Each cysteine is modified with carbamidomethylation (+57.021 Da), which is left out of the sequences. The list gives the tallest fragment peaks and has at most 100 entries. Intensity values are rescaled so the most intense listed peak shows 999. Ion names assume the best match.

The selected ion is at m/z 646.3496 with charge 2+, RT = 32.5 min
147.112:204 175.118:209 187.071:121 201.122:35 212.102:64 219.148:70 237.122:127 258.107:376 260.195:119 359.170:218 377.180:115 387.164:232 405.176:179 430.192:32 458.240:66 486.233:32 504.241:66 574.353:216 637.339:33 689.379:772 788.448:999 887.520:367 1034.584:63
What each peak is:
| m/z | ion |
|---|---|
| 788.448 | y7 |
| 689.379 | y6 |
| 258.107 | b3 |
| 887.520 | y8 |
| 387.164 | b4-H2O |
| 574.353 | y5 |
| 147.112 | y1 |
| 405.176 | b4 |
| 187.071 | b2 |
| 260.195 | y2 |
| 377.180 | a4 |
| 504.241 | b5 |
| 1034.584 | y9 |
| 637.339 | precursor-H2O++ |
| 486.233 | b5-H2O |
| 430.192 | internal-N(deam)GKE |
Top hit: EGAFVVN(deam)GKEIK
Estimated confidence: 0.99
Mods: deamidation on N7
Calculated mass: 1290.6820 Da
Precursor error: +2.1 ppm
Cleavages seen: 8 of 11
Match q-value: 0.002
Neutral mass: 1290.685 Da
Stretches of unproven order: E1-G2, G8-E10

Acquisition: Digestion of the proteins employed trypsin. The experiment used Q Exactive as its mass spectrometer.